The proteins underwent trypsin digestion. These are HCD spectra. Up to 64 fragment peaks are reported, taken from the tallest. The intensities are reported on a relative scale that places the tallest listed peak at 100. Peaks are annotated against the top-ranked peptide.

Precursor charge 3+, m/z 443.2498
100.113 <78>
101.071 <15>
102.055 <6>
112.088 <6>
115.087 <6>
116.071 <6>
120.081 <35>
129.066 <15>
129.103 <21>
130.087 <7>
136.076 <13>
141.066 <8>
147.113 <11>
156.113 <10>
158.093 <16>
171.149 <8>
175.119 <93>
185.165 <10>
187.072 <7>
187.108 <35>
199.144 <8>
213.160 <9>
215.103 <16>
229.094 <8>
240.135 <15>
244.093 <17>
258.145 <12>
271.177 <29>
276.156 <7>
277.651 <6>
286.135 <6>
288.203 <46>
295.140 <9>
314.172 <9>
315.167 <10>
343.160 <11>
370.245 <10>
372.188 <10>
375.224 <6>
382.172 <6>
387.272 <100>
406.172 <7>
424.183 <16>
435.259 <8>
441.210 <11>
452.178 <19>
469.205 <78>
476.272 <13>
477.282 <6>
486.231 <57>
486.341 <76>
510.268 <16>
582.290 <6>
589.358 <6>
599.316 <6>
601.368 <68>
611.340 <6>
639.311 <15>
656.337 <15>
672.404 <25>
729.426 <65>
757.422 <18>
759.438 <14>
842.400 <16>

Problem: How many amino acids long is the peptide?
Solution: 12 amino acid residues.

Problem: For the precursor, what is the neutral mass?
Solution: 1326.728 Da; that is (m/z − 1.00728) times 3.

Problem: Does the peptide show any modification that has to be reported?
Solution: Modifications to report: none.

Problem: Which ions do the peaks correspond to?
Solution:
ion	m/z
y3	387.272
y1	175.119
b4-NH3	469.205
y4	486.341
y5	601.368
y7	729.426
b4	486.231
y2	288.203
internal-DV-CO	187.108
y2-NH3	271.177
y6	672.404
internal-EN	244.093
y1-NH3	158.093
internal-DV	215.103
b8	842.400
b6-NH3	639.311
internal-GA-CO	101.071
internal-GA	129.066
b2-H2O	240.135
b6	656.337
b2	258.145
internal-GADV	343.160
b3	372.188
internal-VL-CO	185.165
y3-NH3	370.245
internal-DVV	314.172
internal-VL	213.160
internal-NN	229.094
internal-VV	199.144
internal-VV-CO	171.149
internal-AD	187.072
b5-NH3	582.290
imm R-NH3	112.088
b5	599.316
imm E	102.055

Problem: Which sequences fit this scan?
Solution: {"KENNLGADVVLR": "99%"}

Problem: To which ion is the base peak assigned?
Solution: m/z 387.272 is labelled y3, which refers to the last 3 residues (VLR), charge 1+.